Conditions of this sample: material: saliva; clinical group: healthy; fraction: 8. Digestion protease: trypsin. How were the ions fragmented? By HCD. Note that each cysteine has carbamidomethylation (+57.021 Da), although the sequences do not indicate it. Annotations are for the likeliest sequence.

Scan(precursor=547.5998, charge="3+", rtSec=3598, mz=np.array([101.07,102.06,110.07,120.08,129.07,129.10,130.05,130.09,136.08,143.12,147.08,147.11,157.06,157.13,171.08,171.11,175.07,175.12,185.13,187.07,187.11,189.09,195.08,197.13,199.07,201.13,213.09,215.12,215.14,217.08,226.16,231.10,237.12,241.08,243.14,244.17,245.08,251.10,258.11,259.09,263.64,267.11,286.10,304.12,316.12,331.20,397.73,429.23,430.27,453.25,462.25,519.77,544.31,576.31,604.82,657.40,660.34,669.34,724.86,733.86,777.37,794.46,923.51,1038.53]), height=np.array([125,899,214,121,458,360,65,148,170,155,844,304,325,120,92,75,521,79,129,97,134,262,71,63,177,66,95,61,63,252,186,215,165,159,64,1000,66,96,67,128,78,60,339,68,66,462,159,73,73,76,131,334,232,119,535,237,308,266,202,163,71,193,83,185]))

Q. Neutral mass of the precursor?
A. 1639.778 Da, where the mass equals 3 times (m/z − 1.00728).

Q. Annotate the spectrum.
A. 147.11: y1, 244.17: y2, 331.20: y3, 430.27: y4, 544.31: y5, 657.40: y6, 794.46: y7, 397.73: y7++, 923.51: y8, 462.25: y8++, 1038.53: y9, 519.77: y9++, 576.31: y10++, 604.82: y11++, 669.34: y12++, 733.86: y13++, 777.37: y14++, 175.07: b2, 304.12: b3, 129.10: y1-H2O, 130.09: y1-NH3, 226.16: y2-H2O, 453.25: y8-H2O++, 660.34: y12-H2O++, 724.86: y13-H2O++, 157.06: b2-H2O, 286.10: b3-H2O, 147.08: a2, 143.12: int. GL-CO, 171.11: int. GL, 187.07: int. Q[+0.9840]G, 187.11: int. VS, 189.09: int. SE-CO, 199.07: int. SE-H2O, 217.08: int. SE, 231.10: int. EQ[+0.9840]-CO, 241.08: int. EQ[+0.9840]-H2O, 245.08: int. DE, 259.09: int. EQ[+0.9840], 267.11: int. EH, 316.12: int. EQ[+0.9840]G, 102.06: Imm-E, 110.07: Imm-H

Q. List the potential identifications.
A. SSEQ[+0.9840]GLDEHINVSPK (prob. 99%)

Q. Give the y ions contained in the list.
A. y1, y2, y3, y4, y5, y6, y7, y8, y9, y10, y11, y12, y13 and y14.

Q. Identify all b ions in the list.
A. b2 and b3.

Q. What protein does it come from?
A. Sciellin (SCEL, O95171), residues 463 to 477.